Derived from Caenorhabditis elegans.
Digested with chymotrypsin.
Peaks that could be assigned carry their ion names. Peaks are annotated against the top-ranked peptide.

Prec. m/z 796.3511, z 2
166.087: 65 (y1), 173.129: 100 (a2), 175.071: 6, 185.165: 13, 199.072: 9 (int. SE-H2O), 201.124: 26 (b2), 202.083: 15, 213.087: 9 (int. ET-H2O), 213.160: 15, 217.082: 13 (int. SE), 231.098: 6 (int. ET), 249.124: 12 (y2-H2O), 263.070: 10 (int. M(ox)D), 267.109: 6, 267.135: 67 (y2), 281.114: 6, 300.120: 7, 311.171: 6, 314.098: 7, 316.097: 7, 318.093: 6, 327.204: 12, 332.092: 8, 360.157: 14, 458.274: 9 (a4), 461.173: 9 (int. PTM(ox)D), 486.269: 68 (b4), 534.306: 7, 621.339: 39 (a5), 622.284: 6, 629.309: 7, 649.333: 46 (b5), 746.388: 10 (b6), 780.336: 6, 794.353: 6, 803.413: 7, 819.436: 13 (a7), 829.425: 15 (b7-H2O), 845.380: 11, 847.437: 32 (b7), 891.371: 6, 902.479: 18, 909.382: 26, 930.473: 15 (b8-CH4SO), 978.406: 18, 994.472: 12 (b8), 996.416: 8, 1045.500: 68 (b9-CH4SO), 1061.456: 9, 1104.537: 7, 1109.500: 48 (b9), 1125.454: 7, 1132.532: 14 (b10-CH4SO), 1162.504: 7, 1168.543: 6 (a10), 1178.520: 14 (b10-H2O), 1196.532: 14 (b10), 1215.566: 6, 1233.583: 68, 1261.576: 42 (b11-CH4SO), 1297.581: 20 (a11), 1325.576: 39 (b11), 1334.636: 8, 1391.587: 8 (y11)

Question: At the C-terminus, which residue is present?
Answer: F = phenylalanine.

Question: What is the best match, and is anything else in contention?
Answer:
* SIERYPTM(ox)DSETF, probability 99%